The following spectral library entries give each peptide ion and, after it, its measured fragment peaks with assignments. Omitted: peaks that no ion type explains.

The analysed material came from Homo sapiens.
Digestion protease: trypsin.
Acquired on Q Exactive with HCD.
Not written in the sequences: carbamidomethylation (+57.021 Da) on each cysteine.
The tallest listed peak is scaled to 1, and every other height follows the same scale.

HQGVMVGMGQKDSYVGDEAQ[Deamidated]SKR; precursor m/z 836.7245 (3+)
110.071 ... 0.982 immonium H,
175.119 ... 0.274 y1,
248.113 ... 0.053 b2-H2O,
249.098 ... 0.352 b2-NH3,
266.124 ... 0.725 b2,
288.137 ... 0.057 GVM internal,
390.244 ... 0.105 y3,
422.213 ... 0.170 b4,
553.253 ... 0.148 b5,
590.323 ... 0.175 y5,
620.789 ... 0.049 y11²⁺,
634.795 ... 0.130 b12²⁺,
652.321 ... 0.266 b6,
678.309 ... 0.141 b13²⁺,
709.342 ... 0.183 b7,
719.365 ... 0.241 y6,
742.350 ... 0.174 y13²⁺,
830.720 ... 0.126 parent-H2O³⁺,
831.053 ... 0.320 parent-NH3³⁺,
834.389 ... 0.052 y7,
834.889 ... 0.148 y15²⁺,
840.383 ... 0.170 b8,
891.414 ... 1.000 y8,
897.403 ... 0.067 b9,
928.926 ... 0.329 y17²⁺,
978.453 ... 0.152 y18²⁺,
990.483 ... 0.497 y9,
1025.466 ... 0.256 b10,
1043.975 ... 0.266 y19²⁺,
1093.509 ... 0.048 y20²⁺,
1113.509 ... 0.171 y21-NH3²⁺,
1122.022 ... 0.977 y21²⁺,
1153.543 ... 0.258 b11,
1177.540 ... 0.335 y22-NH3²⁺,
1186.052 ... 0.216 y22²⁺,
1240.578 ... 0.484 y11,
1355.604 ... 0.556 b13,
1483.697 ... 0.138 y13,
1668.785 ... 0.049 y15
Chance of being right: 0.95